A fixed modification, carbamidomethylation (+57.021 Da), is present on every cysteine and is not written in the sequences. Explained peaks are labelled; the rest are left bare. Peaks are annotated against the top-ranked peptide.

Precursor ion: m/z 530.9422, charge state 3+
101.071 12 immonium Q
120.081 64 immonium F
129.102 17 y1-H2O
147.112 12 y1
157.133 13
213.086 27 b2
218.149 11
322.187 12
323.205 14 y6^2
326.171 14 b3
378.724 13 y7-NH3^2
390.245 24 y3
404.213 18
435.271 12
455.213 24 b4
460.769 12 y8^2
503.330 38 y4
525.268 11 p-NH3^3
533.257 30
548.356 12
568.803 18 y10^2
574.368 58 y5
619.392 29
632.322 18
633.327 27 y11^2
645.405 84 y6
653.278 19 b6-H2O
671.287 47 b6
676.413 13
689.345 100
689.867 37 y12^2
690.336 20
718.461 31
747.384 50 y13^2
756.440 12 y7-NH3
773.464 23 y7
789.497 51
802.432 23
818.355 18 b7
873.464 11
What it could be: {"PDLESEFQAAISRK": "50%", "PDLESEFQAALSRK": "50%"}
Mass alone cannot separate the I and L versions.

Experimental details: Which instrument and fragmentation? Orbitrap Fusion ETD and HCD. These are synthetic peptides, not a digest.